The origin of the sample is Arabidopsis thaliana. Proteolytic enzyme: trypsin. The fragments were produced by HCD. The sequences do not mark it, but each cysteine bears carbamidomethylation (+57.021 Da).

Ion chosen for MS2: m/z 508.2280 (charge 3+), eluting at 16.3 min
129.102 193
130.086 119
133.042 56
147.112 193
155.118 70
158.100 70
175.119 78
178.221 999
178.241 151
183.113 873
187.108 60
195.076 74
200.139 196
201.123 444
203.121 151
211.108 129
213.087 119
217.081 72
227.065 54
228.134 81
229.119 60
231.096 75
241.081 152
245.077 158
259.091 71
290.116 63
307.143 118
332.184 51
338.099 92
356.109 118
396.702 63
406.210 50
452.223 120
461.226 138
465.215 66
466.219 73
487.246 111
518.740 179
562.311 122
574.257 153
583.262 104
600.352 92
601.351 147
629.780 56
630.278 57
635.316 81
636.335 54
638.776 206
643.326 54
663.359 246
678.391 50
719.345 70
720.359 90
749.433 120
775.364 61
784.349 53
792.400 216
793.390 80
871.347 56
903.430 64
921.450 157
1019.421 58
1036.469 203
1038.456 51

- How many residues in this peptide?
  The peptide has 12 residues.

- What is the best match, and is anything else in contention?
  1) EVEEDEETRVCK (99%)

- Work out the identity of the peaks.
  y1 = 147.112, y2 = 307.143, y3 = 406.210, y4 = 562.311, y5 = 663.359, y5(2+) = 332.184, y6 = 792.400, y6(2+) = 396.702, y7 = 921.450, y7(2+) = 461.226, y8 = 1036.469, y8(2+) = 518.740, y9(2+) = 583.262, y11(3+) = 465.215, b2 = 229.119, y1-18 = 129.102, y1-17 = 130.086, y2-17 = 290.116, y7-18 = 903.430, y7-18(2+) = 452.223, y9-18(2+) = 574.257, y10-18(2+) = 638.776, b2-18 = 211.108, a2 = 201.123, imm(C(cam)) = 133.042